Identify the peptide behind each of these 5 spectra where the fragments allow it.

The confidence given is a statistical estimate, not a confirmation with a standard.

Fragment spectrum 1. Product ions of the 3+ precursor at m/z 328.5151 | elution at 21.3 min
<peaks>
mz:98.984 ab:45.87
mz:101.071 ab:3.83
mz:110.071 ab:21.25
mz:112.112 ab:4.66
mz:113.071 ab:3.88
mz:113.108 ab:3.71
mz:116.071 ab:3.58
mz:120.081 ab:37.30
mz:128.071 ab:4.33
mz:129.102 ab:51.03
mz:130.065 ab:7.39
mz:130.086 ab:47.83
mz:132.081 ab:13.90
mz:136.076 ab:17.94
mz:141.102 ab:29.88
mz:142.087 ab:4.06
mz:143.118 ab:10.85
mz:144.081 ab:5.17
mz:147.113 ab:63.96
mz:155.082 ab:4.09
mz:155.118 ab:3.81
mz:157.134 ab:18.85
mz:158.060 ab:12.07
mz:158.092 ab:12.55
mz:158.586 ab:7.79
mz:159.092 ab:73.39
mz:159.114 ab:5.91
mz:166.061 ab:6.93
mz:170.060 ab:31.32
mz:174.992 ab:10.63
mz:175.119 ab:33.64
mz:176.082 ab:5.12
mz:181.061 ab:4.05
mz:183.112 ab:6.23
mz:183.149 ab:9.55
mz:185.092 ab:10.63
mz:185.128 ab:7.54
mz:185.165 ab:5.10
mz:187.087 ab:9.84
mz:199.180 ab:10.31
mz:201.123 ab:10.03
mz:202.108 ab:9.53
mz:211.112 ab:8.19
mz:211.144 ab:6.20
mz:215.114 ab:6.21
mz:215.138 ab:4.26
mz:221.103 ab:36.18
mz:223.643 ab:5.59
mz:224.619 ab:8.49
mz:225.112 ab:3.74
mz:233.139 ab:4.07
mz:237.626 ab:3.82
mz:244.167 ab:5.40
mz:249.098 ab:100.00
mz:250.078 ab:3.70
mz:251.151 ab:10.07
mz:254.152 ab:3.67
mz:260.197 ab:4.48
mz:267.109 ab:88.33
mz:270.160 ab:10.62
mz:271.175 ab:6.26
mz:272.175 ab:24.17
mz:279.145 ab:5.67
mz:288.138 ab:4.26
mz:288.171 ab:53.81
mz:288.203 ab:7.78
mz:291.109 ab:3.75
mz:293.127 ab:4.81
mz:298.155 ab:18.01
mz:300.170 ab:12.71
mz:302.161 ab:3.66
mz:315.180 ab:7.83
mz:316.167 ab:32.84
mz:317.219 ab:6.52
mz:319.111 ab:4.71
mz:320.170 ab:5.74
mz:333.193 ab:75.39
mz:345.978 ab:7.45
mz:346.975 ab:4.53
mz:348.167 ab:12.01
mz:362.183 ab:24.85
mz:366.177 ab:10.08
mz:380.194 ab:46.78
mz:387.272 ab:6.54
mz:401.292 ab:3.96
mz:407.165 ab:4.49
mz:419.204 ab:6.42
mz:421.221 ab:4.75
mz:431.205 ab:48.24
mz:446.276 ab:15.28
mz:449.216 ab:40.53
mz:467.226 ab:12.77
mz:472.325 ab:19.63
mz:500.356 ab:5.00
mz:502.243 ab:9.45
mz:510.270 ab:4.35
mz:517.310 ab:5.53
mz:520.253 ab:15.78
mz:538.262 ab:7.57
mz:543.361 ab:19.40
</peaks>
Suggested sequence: EHLSALWK
Match probability: 99%
Annotation: 249.098 is b2-18, 267.109 is b2, 333.193 is y2, 159.092 is immonium W, 147.113 is y1, 129.102 is y1-18, 130.086 is y1-17, 380.194 is b3, 449.216 is b4-18, 316.167 is y2-17, 362.183 is b3-18, 272.175 is int LW-28, 110.071 is immonium H, 157.134 is int AL-28, 520.253 is b5-18, 446.276 is y3, 467.226 is b4, 300.170 is int LW, 251.151 is int HL, 201.123 is int LS, 315.180 is y2-18, 158.586 is y2-17^2, 538.262 is b5, 185.128 is int AL, 183.112 is int LS-18, 223.643 is y3^2, 517.310 is y4, 510.270 is a5, 225.112 is b4-18^2

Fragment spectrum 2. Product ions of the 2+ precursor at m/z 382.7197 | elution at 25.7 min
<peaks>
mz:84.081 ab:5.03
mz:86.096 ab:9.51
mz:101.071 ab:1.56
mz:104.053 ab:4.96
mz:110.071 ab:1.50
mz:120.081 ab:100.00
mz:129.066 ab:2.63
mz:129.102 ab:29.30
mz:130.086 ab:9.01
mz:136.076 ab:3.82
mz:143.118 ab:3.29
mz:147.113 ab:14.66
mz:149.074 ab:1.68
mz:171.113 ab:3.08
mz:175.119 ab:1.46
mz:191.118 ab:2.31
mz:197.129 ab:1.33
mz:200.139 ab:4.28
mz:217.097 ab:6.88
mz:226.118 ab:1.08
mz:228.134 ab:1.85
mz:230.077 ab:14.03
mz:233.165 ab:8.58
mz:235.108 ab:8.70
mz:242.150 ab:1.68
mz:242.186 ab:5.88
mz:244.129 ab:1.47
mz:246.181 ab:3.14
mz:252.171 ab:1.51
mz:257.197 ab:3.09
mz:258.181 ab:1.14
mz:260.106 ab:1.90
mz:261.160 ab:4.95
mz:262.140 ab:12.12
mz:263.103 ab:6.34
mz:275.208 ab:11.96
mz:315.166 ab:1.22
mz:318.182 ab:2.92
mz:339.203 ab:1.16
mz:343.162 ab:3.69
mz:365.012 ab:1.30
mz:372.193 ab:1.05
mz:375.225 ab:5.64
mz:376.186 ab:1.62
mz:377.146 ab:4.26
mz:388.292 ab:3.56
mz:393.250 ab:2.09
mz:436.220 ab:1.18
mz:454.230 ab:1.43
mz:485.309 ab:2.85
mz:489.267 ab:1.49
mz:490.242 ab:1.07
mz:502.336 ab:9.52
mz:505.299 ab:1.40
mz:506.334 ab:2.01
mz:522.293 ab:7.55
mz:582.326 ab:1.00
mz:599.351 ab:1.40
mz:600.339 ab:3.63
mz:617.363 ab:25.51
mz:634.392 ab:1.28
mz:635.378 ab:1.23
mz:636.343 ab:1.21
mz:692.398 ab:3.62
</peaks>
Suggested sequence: not identified

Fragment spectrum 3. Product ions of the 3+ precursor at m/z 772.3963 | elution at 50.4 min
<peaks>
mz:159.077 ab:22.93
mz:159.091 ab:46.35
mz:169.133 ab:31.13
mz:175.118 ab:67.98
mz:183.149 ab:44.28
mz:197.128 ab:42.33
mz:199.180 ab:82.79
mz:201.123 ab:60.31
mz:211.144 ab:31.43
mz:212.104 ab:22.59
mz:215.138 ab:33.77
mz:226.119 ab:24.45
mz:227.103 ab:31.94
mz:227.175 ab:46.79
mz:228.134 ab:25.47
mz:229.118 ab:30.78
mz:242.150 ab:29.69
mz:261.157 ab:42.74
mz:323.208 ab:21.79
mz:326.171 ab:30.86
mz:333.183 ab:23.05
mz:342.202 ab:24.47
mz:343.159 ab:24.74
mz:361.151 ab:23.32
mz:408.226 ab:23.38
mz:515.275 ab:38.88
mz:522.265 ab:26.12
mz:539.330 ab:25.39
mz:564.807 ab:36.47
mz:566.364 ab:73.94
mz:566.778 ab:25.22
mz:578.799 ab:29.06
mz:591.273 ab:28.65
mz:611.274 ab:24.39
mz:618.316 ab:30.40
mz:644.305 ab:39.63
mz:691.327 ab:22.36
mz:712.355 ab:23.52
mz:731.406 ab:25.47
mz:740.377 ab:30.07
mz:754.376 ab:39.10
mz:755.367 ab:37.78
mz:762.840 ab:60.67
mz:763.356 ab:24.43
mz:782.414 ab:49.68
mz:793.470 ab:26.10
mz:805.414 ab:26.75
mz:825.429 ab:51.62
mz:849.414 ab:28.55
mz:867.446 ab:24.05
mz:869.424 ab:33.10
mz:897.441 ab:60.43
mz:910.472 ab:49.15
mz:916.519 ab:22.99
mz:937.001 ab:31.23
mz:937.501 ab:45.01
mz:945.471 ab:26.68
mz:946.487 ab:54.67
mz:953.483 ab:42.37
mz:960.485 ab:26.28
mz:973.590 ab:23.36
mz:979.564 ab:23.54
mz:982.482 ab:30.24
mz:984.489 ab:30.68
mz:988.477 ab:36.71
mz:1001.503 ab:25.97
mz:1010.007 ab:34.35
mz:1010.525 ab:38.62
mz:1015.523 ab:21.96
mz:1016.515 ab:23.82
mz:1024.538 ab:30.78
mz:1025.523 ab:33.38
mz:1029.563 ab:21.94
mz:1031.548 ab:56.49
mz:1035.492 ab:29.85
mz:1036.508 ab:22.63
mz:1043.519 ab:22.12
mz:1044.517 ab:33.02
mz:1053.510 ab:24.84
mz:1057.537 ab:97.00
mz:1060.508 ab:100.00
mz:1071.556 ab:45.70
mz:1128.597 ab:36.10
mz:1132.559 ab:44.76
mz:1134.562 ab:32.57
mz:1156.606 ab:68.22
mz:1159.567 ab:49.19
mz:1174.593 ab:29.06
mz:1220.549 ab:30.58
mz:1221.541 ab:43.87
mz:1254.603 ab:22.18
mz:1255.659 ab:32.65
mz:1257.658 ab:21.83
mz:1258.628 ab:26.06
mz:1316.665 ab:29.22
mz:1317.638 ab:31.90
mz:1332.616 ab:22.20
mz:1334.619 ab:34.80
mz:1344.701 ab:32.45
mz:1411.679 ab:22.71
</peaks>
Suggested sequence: LPNRVDGTGFVVYDGAVFFNK
Match probability: 90%
Annotation: 1060.508 is y9, 1057.537 is b10, 1156.606 is b11, 897.441 is y8, 782.414 is y7, 1159.567 is y10, 910.472 is b9, 183.149 is a2, 261.157 is y2, 1044.517 is y19-17^2, 1255.659 is b12, 211.144 is b2, 578.799 is b11^2, 945.471 is b18-18^2, 1258.628 is y11, 228.134 is int GAV, 343.159 is int DGAV, 408.226 is y3

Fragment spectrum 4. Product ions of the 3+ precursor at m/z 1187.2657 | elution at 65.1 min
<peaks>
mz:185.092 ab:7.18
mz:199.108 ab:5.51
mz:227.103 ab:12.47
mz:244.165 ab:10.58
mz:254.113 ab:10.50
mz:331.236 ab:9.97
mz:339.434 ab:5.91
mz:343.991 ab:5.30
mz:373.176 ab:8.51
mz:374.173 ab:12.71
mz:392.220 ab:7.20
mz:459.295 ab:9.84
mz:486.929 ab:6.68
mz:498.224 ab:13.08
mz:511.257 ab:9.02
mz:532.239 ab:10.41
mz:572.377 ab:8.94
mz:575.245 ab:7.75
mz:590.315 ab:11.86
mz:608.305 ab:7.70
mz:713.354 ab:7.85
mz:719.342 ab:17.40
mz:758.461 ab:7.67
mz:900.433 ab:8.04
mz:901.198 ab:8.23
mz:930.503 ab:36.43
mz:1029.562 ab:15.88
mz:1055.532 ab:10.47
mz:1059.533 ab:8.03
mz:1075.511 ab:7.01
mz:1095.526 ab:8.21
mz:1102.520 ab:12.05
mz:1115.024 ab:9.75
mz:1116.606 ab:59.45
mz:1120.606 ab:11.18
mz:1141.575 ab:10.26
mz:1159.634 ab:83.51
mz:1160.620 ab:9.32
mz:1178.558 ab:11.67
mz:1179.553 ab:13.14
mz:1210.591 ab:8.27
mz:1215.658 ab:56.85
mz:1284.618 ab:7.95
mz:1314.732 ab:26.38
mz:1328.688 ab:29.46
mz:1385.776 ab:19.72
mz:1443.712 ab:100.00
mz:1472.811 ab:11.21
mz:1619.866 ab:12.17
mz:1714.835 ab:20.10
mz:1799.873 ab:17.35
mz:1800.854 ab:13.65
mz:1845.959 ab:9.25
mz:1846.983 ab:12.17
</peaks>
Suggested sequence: TGTESSRPNTALLDPSSPEFSAVVSVGDWLQAIK
Match probability: 99%
Annotation: 1443.712 is b14, 1116.606 is y10, 1215.658 is y11, 930.503 is y8, 1328.688 is b13, 1314.732 is y12, 1714.835 is b17, 1385.776 is y13, 719.342 is b7, 1029.562 is y9, 374.173 is int PEF, 227.103 is int PE, 1619.866 is y15, 1102.520 is b11, 1472.811 is y14, 532.239 is int PEFSA, 331.236 is y3, 459.295 is y4, 1115.024 is b22-17^2, 1845.959 is y17, 572.377 is y5, 713.354 is b14-18^2, 608.305 is b12^2, 758.461 is y6, 185.092 is int PS, 199.108 is int PE-28

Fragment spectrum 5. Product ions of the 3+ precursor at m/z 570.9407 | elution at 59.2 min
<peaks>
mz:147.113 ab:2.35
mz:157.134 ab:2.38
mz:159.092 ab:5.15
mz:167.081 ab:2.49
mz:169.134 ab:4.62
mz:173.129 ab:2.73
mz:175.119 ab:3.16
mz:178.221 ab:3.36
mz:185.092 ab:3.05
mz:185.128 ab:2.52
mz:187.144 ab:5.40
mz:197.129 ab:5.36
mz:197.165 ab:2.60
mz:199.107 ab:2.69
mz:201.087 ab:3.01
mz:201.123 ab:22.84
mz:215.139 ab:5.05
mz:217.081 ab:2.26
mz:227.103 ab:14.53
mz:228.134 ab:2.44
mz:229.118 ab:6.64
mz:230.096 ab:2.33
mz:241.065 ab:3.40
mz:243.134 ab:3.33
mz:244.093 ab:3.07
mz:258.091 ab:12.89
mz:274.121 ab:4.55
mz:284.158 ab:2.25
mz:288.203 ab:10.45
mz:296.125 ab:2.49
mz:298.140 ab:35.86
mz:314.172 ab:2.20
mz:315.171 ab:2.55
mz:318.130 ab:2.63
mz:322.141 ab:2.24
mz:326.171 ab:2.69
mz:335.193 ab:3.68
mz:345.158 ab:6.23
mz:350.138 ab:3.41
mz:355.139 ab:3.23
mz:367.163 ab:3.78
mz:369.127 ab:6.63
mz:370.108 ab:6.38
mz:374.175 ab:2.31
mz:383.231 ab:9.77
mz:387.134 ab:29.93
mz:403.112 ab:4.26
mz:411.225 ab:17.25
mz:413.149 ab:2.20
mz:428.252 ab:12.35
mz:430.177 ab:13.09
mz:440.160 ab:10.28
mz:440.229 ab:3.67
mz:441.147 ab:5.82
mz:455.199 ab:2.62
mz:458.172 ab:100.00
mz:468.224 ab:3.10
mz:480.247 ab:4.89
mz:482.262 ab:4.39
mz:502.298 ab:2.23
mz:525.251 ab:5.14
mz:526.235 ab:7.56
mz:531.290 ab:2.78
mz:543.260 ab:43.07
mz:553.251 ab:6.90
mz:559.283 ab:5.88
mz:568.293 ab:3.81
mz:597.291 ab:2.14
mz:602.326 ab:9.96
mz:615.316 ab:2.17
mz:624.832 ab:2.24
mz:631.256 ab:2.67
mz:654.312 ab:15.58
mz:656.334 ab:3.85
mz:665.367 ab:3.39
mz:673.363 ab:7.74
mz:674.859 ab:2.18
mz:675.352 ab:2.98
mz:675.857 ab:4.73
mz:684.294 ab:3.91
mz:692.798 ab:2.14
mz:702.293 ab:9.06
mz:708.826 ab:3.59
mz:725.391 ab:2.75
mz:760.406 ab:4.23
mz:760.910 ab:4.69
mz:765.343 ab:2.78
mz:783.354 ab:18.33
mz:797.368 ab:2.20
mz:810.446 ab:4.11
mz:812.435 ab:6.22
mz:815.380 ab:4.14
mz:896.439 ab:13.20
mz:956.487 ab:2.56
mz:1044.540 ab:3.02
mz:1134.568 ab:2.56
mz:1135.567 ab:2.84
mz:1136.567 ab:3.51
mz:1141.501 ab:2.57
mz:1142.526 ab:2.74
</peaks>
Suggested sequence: WMSPEAILEGDFSTK
Match probability: 90%
Annotation: 783.354 is y7, 654.312 is y6, 896.439 is y8, 702.293 is b6, 159.092 is immonium W, 482.262 is y4, 815.380 is b7, 335.193 is y3, 765.343 is y7-18, 631.256 is b5, 318.130 is b2, 147.113 is y1, 797.368 is b7-18, 597.291 is y5

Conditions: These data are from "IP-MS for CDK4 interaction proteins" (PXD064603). The origin of the sample is Homo sapiens. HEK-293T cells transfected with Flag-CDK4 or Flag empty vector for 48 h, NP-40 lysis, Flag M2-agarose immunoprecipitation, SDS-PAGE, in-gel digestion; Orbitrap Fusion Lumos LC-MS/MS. The sample: strain: HEK-293T; material: cells; genotype: Flag empty vector; treatment: anti-Flag immunoprecipitation; time: 48 h after transfection; extract: Flag M2-agarose pull-down, SDS-PAGE. The peptides result from digestion with trypsin. Fragmentation by HCD; spectra measured on Orbitrap Fusion Lumos.